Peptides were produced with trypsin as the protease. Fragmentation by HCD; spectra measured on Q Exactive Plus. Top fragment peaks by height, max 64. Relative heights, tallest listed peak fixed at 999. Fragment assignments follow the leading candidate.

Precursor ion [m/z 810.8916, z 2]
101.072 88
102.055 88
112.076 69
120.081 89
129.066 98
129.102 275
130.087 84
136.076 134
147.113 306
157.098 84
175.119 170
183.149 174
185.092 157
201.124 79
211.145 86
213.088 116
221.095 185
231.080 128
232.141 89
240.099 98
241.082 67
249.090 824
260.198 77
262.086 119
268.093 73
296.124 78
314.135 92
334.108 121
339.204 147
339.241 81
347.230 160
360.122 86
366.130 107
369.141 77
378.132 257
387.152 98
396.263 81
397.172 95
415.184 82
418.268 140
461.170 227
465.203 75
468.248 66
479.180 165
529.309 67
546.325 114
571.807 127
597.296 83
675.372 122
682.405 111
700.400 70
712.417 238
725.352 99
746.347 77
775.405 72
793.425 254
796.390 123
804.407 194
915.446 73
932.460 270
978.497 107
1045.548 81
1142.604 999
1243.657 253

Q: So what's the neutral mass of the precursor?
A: 1619.769 Da, found by subtracting 1.00728 from the m/z and multiplying the difference by 2.

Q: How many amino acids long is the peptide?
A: Length: 14 residues.

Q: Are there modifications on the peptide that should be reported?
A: Yes, the peptide carries oxidation on M1.

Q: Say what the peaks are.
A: y1+ +K (147.113), y2+ +I (260.198), y3+ +S (347.230), y4+ +A (418.268), y5+ +Q (546.325), y6+ +E (675.372), y7+ +E (804.407), y8+ +Q (932.460), y9+ +I (1045.548), y10+ +P (1142.604), y10++ (571.807), y11+ +T (1243.657), b2+ +M[+15.9949]T (249.090), b3+ +E (378.132), b4+ +T (479.180), y1-H2O+ (129.102), y1-NH3+ (130.087), y8-NH3+ (915.446), b2-CH4SO+ (185.092), b2-H2O+ (231.080), b3-CH4SO+ (314.135), b3-H2O+ (360.122), b4-CH4SO+ (415.184), b4-H2O+ (461.170), a2+ (221.095), internal PI-CO (183.149), internal SI (201.124), internal PI (211.145), internal PIQ (339.204), internal QEE-H2O (369.141), internal QEE (387.152), internal PIQE (468.248), internal PIQEEQ (725.352), imm. Q (101.072), imm. E (102.055)

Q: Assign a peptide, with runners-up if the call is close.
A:
1) M[+15.9949]TETPIQEEQASIK - 99%